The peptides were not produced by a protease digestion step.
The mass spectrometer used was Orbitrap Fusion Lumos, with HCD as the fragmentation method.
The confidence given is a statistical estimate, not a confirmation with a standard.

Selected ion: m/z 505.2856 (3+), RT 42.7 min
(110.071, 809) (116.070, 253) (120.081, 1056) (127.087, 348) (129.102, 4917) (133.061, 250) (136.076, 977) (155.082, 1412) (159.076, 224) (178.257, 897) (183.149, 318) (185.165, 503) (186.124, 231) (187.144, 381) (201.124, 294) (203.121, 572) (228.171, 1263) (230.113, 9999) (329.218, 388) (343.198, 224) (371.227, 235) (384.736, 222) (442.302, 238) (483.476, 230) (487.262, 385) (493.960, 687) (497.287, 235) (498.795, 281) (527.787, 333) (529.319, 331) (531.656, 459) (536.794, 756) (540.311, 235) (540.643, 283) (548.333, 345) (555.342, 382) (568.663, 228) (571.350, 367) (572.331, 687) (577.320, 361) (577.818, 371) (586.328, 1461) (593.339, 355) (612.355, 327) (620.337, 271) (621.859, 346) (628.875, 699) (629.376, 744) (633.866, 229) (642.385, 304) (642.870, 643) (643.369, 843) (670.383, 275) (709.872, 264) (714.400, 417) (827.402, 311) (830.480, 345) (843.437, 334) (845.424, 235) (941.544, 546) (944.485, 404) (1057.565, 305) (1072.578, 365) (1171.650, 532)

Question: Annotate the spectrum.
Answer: internal-PG-CO = 127.09, y2 = 133.06, internal-PG = 155.08, internal-GK = 186.12, b2 = 228.17, y3 = 230.11, b3 = 329.22, y4 = 343.20, b4 = 442.30, b10-H2O²⁺ = 527.79, b10²⁺ = 536.79, b5 = 571.35, b11-H2O²⁺ = 577.32, b11-NH3²⁺ = 577.82, b11²⁺ = 586.33, b12-H2O²⁺ = 633.87, b6 = 642.39, b12²⁺ = 642.87, b12²⁺ isotope = 643.37, b9 = 941.54, b10 = 1072.58, b11 = 1171.65

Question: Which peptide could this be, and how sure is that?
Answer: VKTIEANGKMVIPGG (0.99)

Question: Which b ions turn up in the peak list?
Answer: b2, b3, b4, b5, b6, b9, b10, b11 and b12.